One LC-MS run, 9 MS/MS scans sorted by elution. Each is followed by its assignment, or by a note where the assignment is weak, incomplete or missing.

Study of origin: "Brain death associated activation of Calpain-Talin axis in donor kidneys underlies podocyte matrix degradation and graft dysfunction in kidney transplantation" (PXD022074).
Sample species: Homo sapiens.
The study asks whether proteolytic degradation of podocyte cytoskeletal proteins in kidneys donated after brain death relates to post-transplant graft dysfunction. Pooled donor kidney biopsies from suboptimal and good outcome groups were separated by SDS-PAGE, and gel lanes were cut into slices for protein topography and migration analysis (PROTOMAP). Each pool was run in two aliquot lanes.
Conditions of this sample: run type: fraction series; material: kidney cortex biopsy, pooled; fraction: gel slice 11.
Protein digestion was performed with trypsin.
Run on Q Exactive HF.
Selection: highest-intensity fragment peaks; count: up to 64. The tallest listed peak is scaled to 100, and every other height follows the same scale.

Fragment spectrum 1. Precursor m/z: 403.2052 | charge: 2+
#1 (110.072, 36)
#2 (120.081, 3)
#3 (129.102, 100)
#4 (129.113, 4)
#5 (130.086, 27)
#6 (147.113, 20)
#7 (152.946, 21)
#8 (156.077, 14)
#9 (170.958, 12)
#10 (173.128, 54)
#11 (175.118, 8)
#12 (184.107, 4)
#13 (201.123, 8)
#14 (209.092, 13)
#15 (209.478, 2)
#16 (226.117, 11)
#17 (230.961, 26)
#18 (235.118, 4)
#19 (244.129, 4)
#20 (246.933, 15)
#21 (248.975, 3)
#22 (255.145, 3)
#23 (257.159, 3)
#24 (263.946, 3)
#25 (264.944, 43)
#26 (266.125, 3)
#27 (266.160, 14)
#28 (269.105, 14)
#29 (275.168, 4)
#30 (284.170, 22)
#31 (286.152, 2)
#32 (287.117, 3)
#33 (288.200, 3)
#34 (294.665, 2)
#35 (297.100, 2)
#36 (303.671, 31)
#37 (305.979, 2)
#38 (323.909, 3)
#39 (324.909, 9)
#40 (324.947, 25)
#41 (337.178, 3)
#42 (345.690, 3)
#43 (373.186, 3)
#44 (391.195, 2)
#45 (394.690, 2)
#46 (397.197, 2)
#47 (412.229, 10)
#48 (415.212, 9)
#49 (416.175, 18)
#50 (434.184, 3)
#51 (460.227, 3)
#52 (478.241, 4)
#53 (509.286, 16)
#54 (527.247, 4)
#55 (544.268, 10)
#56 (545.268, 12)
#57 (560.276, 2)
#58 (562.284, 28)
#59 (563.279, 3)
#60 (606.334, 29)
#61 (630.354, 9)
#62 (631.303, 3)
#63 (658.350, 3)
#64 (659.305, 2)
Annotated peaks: 147.113 y(1) +K; 562.284 y(5); 244.129 b(2) +KD; 544.268 b(5) +GKD; 659.305 b(6) +D; 129.102 y(1)-H2O; 130.086 y(1)-NH3; 226.117 b(2)-H2O; 527.247 b(5)-NH3; 631.303 a(6); 394.690 prec-NH3 2+
Likeliest peptide: KDGKDDK
Estimated probability: 75%
Measured neutral mass: 804.396 Da

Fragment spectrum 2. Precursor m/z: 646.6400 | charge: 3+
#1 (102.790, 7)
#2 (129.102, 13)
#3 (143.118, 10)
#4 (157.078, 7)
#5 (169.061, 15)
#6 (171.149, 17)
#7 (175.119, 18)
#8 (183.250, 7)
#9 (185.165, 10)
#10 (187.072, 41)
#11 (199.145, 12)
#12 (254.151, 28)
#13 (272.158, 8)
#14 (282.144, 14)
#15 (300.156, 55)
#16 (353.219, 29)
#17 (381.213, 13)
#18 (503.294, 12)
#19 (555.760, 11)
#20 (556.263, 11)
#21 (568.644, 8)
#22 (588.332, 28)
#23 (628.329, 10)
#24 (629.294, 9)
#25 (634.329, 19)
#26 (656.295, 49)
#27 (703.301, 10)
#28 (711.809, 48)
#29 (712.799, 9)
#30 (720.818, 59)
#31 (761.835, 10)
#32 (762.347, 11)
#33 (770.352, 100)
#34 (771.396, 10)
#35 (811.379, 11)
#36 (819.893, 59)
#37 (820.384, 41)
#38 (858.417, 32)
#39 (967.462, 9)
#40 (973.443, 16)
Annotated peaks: 175.119 y(1) +R; 503.294 y(4) +AKE; 634.329 y(5) +M; 771.396 y(6) +H; 555.760 y(9) 2+ +HDS; 656.295 y(11) 2+ +SN; 720.818 y(12) 2+ +E; 770.352 y(13) 2+ +V; 819.893 y(14) 2+ +V; 187.072 b(2) +EG; 300.156 b(3) +I; 711.809 y(12)-H2O 2+; 761.835 y(13)-NH3 2+; 169.061 b(2)-H2O; 282.144 b(3)-H2O; 381.213 b(4)-H2O; 811.379 b(8)-NH3; 272.158 a(3); 171.149 int VV-CO; 199.145 int VV; 556.263 y(9) 2+ isotope
Likeliest peptide: EGIVVESNHDSHMAKER
Estimated probability: 99%
Calculated mass: 1936.9061 Da
Bond coverage: 10 of 16
Measured neutral mass: 1936.898 Da

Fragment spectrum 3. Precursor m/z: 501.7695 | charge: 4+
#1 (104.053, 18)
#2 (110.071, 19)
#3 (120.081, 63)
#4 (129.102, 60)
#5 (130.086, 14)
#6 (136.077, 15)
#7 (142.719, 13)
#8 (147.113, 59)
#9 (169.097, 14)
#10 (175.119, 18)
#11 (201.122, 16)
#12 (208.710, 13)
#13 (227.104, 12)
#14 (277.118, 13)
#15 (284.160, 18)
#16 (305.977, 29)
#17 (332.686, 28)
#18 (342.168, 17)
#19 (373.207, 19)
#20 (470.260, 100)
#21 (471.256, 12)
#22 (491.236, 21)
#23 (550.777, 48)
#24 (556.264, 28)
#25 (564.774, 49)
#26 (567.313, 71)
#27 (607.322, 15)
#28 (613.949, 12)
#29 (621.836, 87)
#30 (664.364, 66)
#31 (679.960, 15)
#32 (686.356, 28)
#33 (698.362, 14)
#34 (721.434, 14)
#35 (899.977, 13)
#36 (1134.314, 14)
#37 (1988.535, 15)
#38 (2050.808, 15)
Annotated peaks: 147.113 y(1) +K; 373.207 y(3) +PE; 470.260 y(4) +P; 567.313 y(5) +P; 284.160 y(5) 2+; 664.364 y(6) +P; 332.686 y(6) 2+; 201.122 b(2) +LS; 491.236 b(9) 2+; 564.774 b(10) 2+ +F; 129.102 y(1)-H2O; 130.086 y(1)-NH3; 556.264 b(10)-NH3 2+; 227.104 int PE; 110.071 Imm-H; 120.081 Imm-F
Likeliest peptide: LSEKHSQNGFIVPPPPEK
Estimated probability: 90%
Calculated mass: 2003.0476 Da
Bond coverage: 8 of 17
Measured neutral mass: 2003.049 Da

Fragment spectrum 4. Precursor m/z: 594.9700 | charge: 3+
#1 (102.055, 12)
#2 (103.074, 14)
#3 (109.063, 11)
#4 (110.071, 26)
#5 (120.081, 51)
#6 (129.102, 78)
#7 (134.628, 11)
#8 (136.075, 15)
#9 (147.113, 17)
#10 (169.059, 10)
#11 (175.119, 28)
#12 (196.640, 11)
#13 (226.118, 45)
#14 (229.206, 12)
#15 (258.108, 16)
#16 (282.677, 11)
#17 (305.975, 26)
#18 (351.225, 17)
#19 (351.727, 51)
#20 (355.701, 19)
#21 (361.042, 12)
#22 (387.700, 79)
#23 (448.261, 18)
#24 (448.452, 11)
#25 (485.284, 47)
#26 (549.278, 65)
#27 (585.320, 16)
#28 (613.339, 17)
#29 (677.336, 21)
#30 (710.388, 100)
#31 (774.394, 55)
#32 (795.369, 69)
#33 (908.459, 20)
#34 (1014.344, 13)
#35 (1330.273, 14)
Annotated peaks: 175.119 y(1) +R; 549.278 y(5); 677.336 y(6) +Q; 774.394 y(7) +P; 387.700 y(7) 2+; 448.261 b(4); 795.369 b(7) +MTD; 908.459 b(8) +I; 485.284 y(5)-CH4SO; 613.339 y(6)-CH4SO; 710.388 y(7)-CH4SO; 355.701 y(7)-CH4SO 2+; 136.075 Imm-Y
Likeliest peptide: KGVYMTDITPQGVAM[+15.9949]R
Estimated probability: 90%
Calculated mass: 1781.8804 Da
Bond coverage: 7 of 15
Measured neutral mass: 1781.888 Da

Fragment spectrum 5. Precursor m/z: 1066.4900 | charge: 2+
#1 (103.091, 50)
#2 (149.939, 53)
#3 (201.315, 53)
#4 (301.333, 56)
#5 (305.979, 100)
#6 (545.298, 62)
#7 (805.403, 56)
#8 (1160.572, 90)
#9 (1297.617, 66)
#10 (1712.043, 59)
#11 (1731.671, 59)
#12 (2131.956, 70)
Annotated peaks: 545.298 y(4); 805.403 y(6) +ME; 1160.572 y(9) +QQV; 1297.617 y(10) +H
Likeliest peptide: SLAEMESSHQQVMEELQR
Estimated probability: 60%
Measured neutral mass: 2130.965 Da

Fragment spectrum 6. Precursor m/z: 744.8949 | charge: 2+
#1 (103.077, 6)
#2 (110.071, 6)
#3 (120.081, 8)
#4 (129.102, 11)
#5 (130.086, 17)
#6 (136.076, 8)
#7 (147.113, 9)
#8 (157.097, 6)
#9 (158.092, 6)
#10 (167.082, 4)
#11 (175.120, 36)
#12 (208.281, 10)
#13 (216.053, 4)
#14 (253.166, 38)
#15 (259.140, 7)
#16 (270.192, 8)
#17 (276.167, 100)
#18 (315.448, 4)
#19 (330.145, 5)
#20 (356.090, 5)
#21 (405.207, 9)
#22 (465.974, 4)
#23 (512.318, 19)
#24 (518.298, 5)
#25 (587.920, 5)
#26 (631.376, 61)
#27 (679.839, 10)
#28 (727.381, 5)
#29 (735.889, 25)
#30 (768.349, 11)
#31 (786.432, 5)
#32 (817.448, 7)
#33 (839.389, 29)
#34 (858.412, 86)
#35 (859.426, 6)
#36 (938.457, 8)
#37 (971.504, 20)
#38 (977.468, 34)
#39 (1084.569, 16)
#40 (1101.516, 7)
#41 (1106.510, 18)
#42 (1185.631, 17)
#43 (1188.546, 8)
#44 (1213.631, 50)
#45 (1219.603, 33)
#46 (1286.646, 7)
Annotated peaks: 175.120 y(1) +R; 276.167 y(2) +T; 405.207 y(3) +E; 518.298 y(4) +L; 631.376 y(5) +L; 817.448 y(7) +AD; 977.468 y(8) +C[+57.0215]; 1106.510 y(9) +E; 1219.603 y(10) +L; 270.192 b(2) +LR; 512.318 b(4) +LE; 858.412 b(7) +C[+57.0215]AD; 971.504 b(8) +L; 1084.569 b(9) +L; 1213.631 b(10) +E; 158.092 y(1)-NH3; 259.140 y(2)-NH3; 679.839 y(11)-NH3 2+; 253.166 b(2)-NH3; 1185.631 a(10); 735.889 prec-H2O 2+
Likeliest peptide: LRLEC[+57.0215]ADLLETR
Estimated probability: 99%
Calculated mass: 1487.7766 Da
Bond coverage: 9 of 11
Measured neutral mass: 1487.775 Da

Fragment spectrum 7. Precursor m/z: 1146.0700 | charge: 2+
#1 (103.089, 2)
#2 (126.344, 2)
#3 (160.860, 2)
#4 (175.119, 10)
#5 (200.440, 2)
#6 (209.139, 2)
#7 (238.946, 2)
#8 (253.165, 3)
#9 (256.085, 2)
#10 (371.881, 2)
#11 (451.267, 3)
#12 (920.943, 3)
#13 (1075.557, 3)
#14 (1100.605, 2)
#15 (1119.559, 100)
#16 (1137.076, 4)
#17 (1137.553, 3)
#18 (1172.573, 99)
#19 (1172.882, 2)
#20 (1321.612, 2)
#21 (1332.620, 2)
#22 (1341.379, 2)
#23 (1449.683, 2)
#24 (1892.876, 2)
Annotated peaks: 175.119 y(1) +R; 451.267 y(3) +LY; 1119.559 y(8); 1321.612 y(10) +SD; 1449.683 y(11) +Q; 1892.876 y(16); 1172.573 b(11); 920.943 b(16) 2+; 253.165 b(2)-NH3; 1137.076 prec-H2O 2+; 1137.553 prec-NH3 2+
Likeliest peptide: IREGMAALQSDPWQQELYR
Estimated probability: 90%
Calculated mass: 2290.1165 Da
Bond coverage: 6 of 18
Measured neutral mass: 2290.125 Da

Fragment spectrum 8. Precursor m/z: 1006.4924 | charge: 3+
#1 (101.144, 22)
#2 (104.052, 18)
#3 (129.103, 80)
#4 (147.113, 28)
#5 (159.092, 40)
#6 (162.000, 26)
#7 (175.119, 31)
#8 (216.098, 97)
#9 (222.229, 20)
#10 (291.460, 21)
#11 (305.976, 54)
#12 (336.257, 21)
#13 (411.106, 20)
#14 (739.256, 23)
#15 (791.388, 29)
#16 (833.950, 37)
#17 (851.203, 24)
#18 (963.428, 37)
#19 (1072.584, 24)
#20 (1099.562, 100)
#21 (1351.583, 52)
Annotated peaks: 175.119 y(1) +R; 791.388 y(6); 963.428 y(8) +GD; 1351.583 y(11) +EC[+57.0215]V; 216.098 b(2) +TN; 833.950 b(15) 2+; 104.052 Imm-M; 159.092 Imm-W
Likeliest peptide: TNLAMMRPALPGWKVEC[+57.0215]VGDDIAWMR
Estimated probability: 60%
Measured neutral mass: 3016.455 Da

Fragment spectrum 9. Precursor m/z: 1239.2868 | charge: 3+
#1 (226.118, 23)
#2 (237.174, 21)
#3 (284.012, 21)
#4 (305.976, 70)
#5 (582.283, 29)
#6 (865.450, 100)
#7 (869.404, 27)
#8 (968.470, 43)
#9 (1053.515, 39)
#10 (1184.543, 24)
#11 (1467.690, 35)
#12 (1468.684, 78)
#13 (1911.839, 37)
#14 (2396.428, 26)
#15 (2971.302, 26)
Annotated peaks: 865.450 y(7); 1053.515 y(9) +GM; 1467.690 y(13); 582.283 b(6); 968.470 b(9) +KEE; 226.118 int PQ
Likeliest peptide: VPVDGNKEEPQIC[+57.0215]VIELGGTIGDIEGMPFVEAFR
Estimated probability: 60%
Measured neutral mass: 3714.839 Da